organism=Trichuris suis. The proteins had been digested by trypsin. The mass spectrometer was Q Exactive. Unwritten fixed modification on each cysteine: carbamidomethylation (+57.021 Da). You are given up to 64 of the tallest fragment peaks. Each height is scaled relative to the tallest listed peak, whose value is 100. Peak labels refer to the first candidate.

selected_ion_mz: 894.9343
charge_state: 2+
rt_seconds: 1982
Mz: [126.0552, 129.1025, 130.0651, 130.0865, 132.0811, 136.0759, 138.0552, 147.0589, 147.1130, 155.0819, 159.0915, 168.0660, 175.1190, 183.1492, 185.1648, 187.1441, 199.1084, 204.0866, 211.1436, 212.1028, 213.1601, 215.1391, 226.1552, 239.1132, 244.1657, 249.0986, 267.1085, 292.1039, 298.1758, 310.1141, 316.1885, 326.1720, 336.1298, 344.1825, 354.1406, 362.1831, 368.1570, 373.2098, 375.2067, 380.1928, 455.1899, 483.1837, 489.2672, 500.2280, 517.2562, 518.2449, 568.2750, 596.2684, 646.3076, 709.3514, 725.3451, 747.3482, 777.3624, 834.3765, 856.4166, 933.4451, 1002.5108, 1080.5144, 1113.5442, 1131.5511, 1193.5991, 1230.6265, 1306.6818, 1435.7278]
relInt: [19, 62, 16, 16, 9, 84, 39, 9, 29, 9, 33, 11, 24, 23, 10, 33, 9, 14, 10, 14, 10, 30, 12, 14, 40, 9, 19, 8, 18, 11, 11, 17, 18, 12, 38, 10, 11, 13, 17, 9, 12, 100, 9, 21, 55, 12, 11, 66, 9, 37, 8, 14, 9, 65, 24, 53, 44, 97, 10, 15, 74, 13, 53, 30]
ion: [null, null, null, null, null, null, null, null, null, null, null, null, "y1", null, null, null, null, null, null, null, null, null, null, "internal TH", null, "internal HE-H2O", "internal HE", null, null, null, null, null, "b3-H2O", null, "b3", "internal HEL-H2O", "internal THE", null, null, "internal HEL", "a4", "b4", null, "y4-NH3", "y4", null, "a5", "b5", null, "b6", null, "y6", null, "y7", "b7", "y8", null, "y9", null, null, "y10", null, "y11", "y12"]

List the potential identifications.
#1 DTHELLFVSTEPMNR (confidence 99%)

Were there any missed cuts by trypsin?
The peptide contains none.

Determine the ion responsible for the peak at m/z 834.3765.
m/z 834.3765 = y7; the last 7 residues (STEPMNR), charge 1+.